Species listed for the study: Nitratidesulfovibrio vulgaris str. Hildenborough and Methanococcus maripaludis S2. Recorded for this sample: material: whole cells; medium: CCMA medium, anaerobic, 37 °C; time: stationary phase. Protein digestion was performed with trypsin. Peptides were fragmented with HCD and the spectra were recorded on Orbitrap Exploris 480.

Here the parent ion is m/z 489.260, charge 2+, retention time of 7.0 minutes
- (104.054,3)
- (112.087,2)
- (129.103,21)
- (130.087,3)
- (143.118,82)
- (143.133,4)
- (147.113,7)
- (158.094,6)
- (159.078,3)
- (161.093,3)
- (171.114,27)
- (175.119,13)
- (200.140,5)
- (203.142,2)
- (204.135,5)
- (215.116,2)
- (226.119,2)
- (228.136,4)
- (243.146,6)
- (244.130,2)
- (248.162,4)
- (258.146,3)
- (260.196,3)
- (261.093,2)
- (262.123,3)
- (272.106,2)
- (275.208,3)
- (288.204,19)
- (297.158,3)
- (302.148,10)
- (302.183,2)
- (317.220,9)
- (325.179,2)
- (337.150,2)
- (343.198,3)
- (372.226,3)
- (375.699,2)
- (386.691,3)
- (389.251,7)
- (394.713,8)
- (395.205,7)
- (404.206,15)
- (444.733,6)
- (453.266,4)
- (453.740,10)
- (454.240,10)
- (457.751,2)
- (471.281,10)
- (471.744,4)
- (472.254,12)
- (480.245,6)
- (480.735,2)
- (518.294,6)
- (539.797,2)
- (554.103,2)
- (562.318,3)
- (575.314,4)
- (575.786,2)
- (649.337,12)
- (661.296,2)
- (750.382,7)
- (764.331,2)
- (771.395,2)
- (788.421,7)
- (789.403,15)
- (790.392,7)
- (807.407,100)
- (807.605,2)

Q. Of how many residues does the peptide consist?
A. 9 residues.

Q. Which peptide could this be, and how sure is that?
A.
  AVGTMENKK [confident, 99%]

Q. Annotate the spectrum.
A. 104.054 = M immonium | 129.103 = y1-H2O | 130.087 = y1-NH3 | 143.118 = a2 | 147.113 = y1 | 159.078 = GT internal | 171.114 = b2 | 200.140 = a3 | 228.136 = b3 | 243.146 = NK internal | 258.146 = VGT internal | 261.093 = ME internal | 275.208 = y2 | 372.226 = y3-NH3 | 375.699 = y6++ | 389.251 = y3 | 395.205 = y7-H2O++ | 404.206 = y7++ | 444.733 = y8-H2O++ | 453.740 = y8++ | 454.240 = y8++ isotope | 518.294 = y4 | 649.337 = y5 | 750.382 = y6 | 789.403 = y7-H2O | 807.407 = y7

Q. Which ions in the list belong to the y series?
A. y1, y2, y3, y4, y5, y6, y7 and y8.

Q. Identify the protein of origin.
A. CBS domain-containing protein (MMP1016, Q6LYH5, Methanococcus maripaludis), residues 25 to 33.

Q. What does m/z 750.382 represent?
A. The ion observed at m/z 750.382 is y6. It represents the last 6 residues (TMENKK), charge 1+.

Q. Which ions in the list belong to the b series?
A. b2 and b3.